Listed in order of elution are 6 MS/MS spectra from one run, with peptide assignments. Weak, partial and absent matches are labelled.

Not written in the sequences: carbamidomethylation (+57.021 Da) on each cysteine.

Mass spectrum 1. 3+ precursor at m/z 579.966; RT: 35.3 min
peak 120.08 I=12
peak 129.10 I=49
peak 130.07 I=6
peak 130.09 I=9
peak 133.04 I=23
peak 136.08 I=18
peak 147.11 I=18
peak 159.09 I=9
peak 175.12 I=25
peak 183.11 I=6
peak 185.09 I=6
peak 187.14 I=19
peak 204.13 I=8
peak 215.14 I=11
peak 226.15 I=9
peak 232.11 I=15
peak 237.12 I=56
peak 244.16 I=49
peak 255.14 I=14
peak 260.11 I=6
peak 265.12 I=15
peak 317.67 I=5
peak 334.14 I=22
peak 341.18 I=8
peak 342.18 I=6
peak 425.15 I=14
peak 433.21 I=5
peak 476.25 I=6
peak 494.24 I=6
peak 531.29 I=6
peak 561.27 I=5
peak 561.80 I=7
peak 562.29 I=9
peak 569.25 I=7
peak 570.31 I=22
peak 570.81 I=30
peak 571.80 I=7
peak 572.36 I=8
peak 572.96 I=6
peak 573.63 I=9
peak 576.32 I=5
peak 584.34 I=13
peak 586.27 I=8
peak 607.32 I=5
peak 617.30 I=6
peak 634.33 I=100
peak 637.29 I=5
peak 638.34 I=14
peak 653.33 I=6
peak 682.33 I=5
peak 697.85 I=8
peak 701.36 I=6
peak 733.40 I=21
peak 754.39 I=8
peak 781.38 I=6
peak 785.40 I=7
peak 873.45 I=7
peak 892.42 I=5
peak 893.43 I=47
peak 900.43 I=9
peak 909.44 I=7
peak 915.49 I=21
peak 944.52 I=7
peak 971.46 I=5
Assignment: QTIDELKQQYNQTK with an M+1 precursor - 0.90
PTMs: none | Bond coverage: 6 of 13 | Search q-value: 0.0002 | Source protein: FYVE-type domain-containing protein (A0A7M7J0T8) | Neutral mass: 1736.876 Da (M+1 peak) | Order not fixed by the main ion series: Q1-T2, D4-K7, Y10-T13
Peak assignments: {"y1": 147.11, "y5": 653.33, "y6": 781.38, "y7": 909.44, "y11^2": 697.85, "y12^2": 754.39, "y1-H2O": 129.10, "y1-NH3": 130.09, "y4-NH3^2": 237.12, "y7-NH3": 892.42, "b5-H2O": 569.25, "b6-H2O": 682.33, "precursor-H2O^3": 573.63, "imm Y": 136.08, "y7-NH3 13C": 893.43}

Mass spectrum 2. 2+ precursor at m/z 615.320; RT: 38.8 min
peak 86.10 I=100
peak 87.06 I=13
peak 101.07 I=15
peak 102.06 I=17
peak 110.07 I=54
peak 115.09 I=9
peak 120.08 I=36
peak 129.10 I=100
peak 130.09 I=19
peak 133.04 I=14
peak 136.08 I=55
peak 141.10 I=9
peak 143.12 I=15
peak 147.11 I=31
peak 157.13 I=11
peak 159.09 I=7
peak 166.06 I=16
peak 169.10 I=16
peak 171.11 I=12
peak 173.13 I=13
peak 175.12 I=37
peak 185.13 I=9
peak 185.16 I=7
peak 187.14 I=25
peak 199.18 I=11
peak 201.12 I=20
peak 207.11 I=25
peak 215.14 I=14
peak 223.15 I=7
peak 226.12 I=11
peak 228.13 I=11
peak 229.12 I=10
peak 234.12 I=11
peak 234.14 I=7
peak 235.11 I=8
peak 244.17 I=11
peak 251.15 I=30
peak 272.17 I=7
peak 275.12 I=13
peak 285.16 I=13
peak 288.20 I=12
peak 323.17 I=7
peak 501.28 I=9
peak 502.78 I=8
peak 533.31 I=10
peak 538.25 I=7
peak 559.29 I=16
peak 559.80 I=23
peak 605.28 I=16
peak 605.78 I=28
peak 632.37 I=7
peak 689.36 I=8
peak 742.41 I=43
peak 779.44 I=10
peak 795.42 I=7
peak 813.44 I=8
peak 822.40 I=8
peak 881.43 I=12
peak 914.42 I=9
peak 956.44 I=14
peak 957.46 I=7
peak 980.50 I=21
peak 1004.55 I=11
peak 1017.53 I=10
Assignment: GLNMAPGPASVSK with an M+1 precursor - 0.80; alternatively another sequence or form - 0.20
Neutral mass: 1228.625 Da (M+1 peak)
Peak assignments: {"y1": 147.11, "y2": 234.14, "y8": 742.41, "y9": 813.44, "b2": 171.11, "b3": 285.16, "y1-H2O": 129.10, "y1-NH3": 130.09, "a2": 143.12, "internal-APG": 226.12, "internal-APGP": 323.17, "imm L/I": 86.10, "imm N": 87.06}

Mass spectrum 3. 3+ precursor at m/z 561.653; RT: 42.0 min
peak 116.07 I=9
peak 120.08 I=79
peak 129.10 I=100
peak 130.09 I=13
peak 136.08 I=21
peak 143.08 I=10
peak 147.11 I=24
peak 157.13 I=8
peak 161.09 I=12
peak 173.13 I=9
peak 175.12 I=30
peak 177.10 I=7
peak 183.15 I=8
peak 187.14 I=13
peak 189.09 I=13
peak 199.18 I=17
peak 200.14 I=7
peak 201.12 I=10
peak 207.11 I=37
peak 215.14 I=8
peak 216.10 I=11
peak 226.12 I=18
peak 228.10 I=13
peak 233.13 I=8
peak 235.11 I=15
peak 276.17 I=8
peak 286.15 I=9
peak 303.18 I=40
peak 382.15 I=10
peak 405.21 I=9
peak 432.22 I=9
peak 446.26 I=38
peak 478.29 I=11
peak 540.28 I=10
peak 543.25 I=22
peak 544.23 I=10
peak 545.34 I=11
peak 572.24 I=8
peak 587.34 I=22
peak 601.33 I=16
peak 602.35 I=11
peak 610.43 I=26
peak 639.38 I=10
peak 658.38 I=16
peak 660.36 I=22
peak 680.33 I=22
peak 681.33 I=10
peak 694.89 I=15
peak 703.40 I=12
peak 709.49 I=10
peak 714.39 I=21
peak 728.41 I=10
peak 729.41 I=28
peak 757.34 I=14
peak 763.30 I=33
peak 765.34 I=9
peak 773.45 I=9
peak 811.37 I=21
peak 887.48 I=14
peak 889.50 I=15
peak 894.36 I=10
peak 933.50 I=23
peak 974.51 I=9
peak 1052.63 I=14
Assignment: FKEPQPLKPWQGVK with an M+1 precursor - 0.85; alternatively another sequence or form - 0.15
PTMs: none | Bond coverage: 6 of 13 | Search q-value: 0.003 | Source protein: Carboxylic ester hydrolase (100120396, A0A7M7Q1B4) | Neutral mass: 1681.937 Da (M+1 peak) | Order not fixed by the main ion series: F1-K2, P4-Q5, L7-K8, P9-V13
Peak assignments: {"y1": 147.11, "y6": 714.39, "y8^2": 478.29, "y9": 1052.63, "y11^2": 639.38, "b2": 276.17, "b3": 405.21, "y1-H2O": 129.10, "y1-NH3": 130.09, "y12-H2O^2": 694.89, "imm F": 120.08}

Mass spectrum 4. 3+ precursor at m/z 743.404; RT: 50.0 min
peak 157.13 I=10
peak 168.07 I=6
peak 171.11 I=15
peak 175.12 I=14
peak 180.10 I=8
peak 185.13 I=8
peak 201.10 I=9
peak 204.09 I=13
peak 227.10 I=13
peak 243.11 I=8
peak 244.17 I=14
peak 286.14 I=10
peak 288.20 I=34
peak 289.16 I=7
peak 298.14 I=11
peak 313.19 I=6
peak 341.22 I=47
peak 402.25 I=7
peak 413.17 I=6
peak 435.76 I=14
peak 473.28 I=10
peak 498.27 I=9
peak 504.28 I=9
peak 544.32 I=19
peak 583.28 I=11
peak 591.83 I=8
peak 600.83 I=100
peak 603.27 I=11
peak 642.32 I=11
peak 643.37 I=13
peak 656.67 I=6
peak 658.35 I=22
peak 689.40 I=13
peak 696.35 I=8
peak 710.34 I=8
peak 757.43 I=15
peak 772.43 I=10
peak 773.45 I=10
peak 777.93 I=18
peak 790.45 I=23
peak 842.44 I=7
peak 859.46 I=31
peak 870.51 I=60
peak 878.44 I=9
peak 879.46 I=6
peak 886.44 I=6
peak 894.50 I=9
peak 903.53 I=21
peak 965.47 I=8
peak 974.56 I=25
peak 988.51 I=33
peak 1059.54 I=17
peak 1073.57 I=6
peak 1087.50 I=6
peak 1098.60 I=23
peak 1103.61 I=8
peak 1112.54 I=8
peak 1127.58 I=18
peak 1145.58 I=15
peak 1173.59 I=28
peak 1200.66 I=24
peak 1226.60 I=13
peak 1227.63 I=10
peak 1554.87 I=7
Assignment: ASKNDKNQIGAPMPGTVIDIR with an M+3 precursor - 0.90
PTMs: none | Bond coverage: 6 of 20 | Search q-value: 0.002 | Source protein: Pyruvate carboxylase (100115516, A0A7M7TEM9) | Neutral mass: 2227.190 Da (M+3 peak) | Order not fixed by the main ion series: A1-Q8, I9-A11, P12-M13, G15-D19
Peak assignments: {"y1": 175.12, "y2": 288.20, "y7": 773.45, "y8": 870.51, "y8^2": 435.76, "y10": 1098.60, "b8": 886.44, "b11": 1127.58}

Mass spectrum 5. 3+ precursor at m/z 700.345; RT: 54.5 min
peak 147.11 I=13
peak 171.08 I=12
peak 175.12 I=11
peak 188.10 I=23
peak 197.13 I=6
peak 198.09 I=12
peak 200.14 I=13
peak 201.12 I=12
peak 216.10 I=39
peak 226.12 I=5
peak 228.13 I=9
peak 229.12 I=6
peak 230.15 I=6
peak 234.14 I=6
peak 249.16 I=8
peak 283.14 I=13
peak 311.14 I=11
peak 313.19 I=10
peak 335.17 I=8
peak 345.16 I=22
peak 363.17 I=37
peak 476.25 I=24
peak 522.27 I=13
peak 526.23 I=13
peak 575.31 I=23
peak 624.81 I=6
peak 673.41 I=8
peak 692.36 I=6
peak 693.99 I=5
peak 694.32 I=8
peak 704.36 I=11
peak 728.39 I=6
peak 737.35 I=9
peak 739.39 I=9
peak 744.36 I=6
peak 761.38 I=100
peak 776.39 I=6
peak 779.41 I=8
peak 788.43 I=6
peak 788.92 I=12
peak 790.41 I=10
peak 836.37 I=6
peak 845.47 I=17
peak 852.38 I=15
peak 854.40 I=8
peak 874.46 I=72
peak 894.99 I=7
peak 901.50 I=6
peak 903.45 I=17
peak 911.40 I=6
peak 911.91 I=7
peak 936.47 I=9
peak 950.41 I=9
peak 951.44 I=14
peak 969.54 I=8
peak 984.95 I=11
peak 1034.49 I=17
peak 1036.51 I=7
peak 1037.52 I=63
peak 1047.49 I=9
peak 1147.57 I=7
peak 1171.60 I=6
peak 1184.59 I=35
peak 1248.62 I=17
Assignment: KFDSETQNLMDDLRQEK with an M+2 precursor - 0.85; alternatively another sequence or form - 0.15
PTMs: none | Bond coverage: 8 of 16 | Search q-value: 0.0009 | Neutral mass: 2098.013 Da (M+2 peak) | Order not fixed by the main ion series: F2-Q7, L13-E16
Peak assignments: {"y1": 147.11, "y5": 673.41, "y6": 788.43, "y7": 903.45, "y8": 1034.49, "y9": 1147.57, "y16^2": 984.95, "b7": 836.37, "b8": 950.41, "y12-NH3^2": 737.35, "precursor-NH3^3": 693.99, "precursor-NH3^3 13C": 694.32}

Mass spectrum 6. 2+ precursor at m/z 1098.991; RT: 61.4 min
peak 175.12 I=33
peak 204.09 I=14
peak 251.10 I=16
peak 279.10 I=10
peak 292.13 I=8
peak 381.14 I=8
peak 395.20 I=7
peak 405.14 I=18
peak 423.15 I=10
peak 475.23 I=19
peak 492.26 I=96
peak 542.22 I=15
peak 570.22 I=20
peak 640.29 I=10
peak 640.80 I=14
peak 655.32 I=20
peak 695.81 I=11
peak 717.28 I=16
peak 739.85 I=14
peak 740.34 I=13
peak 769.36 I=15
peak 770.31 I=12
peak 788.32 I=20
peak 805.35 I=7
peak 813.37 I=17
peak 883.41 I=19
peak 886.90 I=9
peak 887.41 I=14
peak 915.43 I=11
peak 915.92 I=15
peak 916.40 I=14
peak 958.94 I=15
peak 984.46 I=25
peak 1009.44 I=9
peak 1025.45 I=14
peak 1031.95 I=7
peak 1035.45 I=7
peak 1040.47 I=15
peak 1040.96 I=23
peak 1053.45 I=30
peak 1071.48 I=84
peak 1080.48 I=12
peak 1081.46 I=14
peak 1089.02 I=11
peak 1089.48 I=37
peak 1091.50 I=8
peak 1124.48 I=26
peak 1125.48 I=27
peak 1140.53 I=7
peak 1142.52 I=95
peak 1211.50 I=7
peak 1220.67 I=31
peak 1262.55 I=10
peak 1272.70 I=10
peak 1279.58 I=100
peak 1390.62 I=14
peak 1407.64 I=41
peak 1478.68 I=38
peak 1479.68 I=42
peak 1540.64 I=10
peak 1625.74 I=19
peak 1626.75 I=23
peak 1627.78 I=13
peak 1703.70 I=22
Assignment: DYSGFFAQHASTNNYPGYR with an M+2 precursor - 0.99
PTMs: none | Bond coverage: 17 of 18 | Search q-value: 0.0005 | Neutral mass: 2195.967 Da (M+2 peak) | Order not fixed by the main ion series: G17-Y18
Peak assignments: {"y1": 175.12, "y3": 395.20, "y4": 492.26, "y5": 655.32, "y6": 769.36, "y7": 883.41, "y8": 984.46, "y9": 1071.48, "y10": 1142.52, "y11": 1279.58, "y11^2": 640.29, "y12": 1407.64, "y13": 1478.68, "y13^2": 739.85, "y14": 1625.74, "y14^2": 813.37, "y15^2": 886.90, "y16^2": 915.43, "y17^2": 958.94, "y18^2": 1040.47, "b2": 279.10, "b4": 423.15, "b5": 570.22, "b6": 717.28, "b7": 788.32, "b8": 916.40, "b9": 1053.45, "b10": 1124.48, "b11": 1211.50, "b14": 1540.64, "b15": 1703.70, "y4-NH3": 475.23, "y10-NH3": 1125.48, "y11-NH3": 1262.55, "y12-NH3": 1390.62, "y12-NH3^2": 695.81, "y18-NH3^2": 1031.95, "b4-H2O": 405.14, "b7-H2O": 770.31, "b9-H2O": 1035.45, "a2": 251.10, "a5": 542.22, "a9": 1025.45, "precursor-NH3^2": 1089.48, "internal-SGF": 292.13, "y11^2 13C": 640.80, "y18^2 13C": 1040.96, "y13 13C": 1479.68, "y14 13C": 1626.75}

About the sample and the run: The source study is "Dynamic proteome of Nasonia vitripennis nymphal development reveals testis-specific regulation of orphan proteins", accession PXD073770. The material is from Nasonia vitripennis. enzyme=trypsin. Instrument of acquisition: Q Exactive HF.